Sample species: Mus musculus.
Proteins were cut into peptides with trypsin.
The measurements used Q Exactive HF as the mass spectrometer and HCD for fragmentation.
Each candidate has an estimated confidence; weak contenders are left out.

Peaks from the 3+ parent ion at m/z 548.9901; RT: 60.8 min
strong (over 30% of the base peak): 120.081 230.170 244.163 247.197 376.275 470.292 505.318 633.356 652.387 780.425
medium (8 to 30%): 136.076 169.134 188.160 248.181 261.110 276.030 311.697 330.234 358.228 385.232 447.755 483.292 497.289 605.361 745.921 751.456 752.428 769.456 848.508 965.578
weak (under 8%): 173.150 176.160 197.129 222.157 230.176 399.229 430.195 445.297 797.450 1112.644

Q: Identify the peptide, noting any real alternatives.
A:
  (tmt)-TRYFPVFEK(tmt) (99%)

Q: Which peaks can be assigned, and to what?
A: {"120.08": "immonium F", "136.08": "immonium Y", "169.13": "internal-PV-CO", "197.13": "internal-PV", "230.17": "intact tag", "244.16": "b2^2", "376.28": "y1", "399.23": "b4^2", "447.76": "b5^2", "470.29": "b2-NH3", "497.29": "b6^2", "505.32": "y2", "633.36": "b3-NH3", "652.39": "y3", "751.46": "y4", "769.46": "a4", "780.43": "b4-NH3", "797.45": "b4", "848.51": "y5"}

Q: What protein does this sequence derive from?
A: Glutathione S-transferase A4 (Gsta4, P24472), residues 130 to 138.

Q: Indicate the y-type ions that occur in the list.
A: y1, y2, y3, y4 and y5.

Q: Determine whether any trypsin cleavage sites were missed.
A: 1, on the C-terminal side of R2.